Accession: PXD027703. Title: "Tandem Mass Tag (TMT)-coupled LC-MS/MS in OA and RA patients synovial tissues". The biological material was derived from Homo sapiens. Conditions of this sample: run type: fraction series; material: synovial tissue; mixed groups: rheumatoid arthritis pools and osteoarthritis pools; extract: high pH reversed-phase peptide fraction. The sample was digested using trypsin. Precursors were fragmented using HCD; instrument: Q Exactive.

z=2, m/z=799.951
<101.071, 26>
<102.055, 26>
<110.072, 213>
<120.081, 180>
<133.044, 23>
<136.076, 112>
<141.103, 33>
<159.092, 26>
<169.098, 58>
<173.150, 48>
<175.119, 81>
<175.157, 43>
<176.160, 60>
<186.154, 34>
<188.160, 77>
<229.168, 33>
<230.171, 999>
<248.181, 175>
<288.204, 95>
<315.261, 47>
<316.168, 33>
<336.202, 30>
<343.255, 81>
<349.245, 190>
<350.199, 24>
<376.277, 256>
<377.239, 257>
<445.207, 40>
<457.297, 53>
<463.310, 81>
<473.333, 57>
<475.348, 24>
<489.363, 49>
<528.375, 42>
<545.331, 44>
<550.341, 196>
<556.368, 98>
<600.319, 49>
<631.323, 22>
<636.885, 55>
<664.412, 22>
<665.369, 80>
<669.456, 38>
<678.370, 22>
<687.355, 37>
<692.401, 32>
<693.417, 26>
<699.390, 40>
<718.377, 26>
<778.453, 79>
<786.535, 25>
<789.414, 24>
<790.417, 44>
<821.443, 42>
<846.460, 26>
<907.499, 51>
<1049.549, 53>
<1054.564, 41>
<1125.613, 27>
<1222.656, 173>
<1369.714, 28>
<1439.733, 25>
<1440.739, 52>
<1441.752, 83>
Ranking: {"(tmt)-FPAFELDSSK(tmt)": 0.99}
Theoretical neutral mass: 1597.8758 Da; Matched intensity: 56%; From protein: LanC-like protein 2 (LANCL2, Q9NS86); Protein positions: 439-448; Organism: Homo sapiens; Precursor neutral mass: 1597.887 Da; Order not shown by the fragments: none
Peak labels:
<101.071, 26> <none>
<102.055, 26> <imm E>
<110.072, 213> <none>
<120.081, 180> <imm F>
<133.044, 23> <none>
<136.076, 112> <none>
<141.103, 33> <none>
<159.092, 26> <none>
<169.098, 58> <none>
<173.150, 48> <none>
<175.119, 81> <none>
<175.157, 43> <none>
<176.160, 60> <none>
<186.154, 34> <none>
<188.160, 77> <none>
<229.168, 33> <none>
<230.171, 999> <whole tag>
<248.181, 175> <none>
<288.204, 95> <none>
<315.261, 47> <none>
<316.168, 33> <internal-PAF>
<336.202, 30> <none>
<343.255, 81> <none>
<349.245, 190> <a1>
<350.199, 24> <none>
<376.277, 256> <y1>
<377.239, 257> <b1>
<445.207, 40> <internal-PAFE>
<457.297, 53> <none>
<463.310, 81> <y2>
<473.333, 57> <none>
<475.348, 24> <none>
<489.363, 49> <none>
<528.375, 42> <none>
<545.331, 44> <b3>
<550.341, 196> <y3>
<556.368, 98> <none>
<600.319, 49> <none>
<631.323, 22> <none>
<636.885, 55> <none>
<664.412, 22> <none>
<665.369, 80> <y4>
<669.456, 38> <none>
<678.370, 22> <none>
<687.355, 37> <none>
<692.401, 32> <b4>
<693.417, 26> <none>
<699.390, 40> <none>
<718.377, 26> <none>
<778.453, 79> <y5>
<786.535, 25> <none>
<789.414, 24> <none>
<790.417, 44> <none>
<821.443, 42> <b5>
<846.460, 26> <none>
<907.499, 51> <y6>
<1049.549, 53> <b7>
<1054.564, 41> <y7>
<1125.613, 27> <y8>
<1222.656, 173> <y9>
<1369.714, 28> <none>
<1439.733, 25> <none>
<1440.739, 52> <none>
<1441.752, 83> <none>